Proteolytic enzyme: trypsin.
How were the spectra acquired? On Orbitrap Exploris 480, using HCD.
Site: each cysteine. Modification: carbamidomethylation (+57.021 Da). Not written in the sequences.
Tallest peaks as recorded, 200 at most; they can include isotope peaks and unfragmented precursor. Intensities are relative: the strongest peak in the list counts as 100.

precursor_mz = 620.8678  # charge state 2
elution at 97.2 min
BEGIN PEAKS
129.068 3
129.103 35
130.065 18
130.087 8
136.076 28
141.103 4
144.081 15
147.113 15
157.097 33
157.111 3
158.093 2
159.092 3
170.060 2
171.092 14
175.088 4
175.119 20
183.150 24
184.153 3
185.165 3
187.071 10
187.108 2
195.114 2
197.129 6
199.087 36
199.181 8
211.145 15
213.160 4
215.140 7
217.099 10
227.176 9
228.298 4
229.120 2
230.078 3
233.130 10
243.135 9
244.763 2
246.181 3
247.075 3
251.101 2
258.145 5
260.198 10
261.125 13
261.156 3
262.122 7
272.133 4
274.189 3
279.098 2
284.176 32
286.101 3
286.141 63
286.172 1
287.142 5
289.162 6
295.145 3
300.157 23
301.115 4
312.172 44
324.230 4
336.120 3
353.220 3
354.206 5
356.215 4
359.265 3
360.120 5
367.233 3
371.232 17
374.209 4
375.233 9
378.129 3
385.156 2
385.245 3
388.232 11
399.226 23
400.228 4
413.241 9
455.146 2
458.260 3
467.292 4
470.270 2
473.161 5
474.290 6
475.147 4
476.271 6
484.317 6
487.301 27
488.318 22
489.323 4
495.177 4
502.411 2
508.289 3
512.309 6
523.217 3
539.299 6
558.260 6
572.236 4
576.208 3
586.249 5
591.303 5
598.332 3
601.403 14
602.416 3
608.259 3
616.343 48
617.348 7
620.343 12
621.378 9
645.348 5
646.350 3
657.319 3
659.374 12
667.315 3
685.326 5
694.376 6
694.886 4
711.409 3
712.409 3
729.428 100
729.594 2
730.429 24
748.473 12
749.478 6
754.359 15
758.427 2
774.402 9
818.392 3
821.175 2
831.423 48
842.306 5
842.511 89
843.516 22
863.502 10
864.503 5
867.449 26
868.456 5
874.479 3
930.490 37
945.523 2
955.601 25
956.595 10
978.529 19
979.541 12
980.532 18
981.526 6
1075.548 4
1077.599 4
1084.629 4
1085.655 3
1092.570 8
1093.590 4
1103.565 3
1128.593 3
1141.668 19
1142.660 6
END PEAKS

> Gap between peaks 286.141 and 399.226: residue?
Measured gap 113.085 versus residue mass 113.084: a match to leucine or isoleucine (L/I).

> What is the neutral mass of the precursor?
From (m/z − 1.00728) × 2 we get 1239.721 Da.

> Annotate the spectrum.
175.12,y1+ +R
289.16,y2+ +N
388.23,y3+ +V
487.30,y4+ +V
616.34,y5+ +E
729.43,y6+ +L
842.51,y7+ +I
955.60,y8+ +I
1141.67,y10+ +GE
157.10,b2+ +VG
286.14,b3+ +E
399.23,b4+ +I
512.31,b5+ +I
158.09,y1-NH3+
272.13,y2-NH3+
470.27,y4-NH3+
598.33,y5-H2O+
356.22,y6-H2O++
129.10,a2+
258.15,a3+
371.23,a4+
484.32,a5+
187.07,int GE
199.18,int II-CO
215.14,int EI-CO
227.18,int II
229.12,int EV
243.14,int EI
300.16,int GEI
413.24,int GEII
287.14,b3+ iso1
400.23,b4+ iso1
617.35,y5+ iso1
730.43,y6+ iso1
843.52,y7+ iso1

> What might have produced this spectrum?
VGEIILEVVNR, probability 0.99

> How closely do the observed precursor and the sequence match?
Calculated m/z 620.8666 implies an error of +1.9 ppm.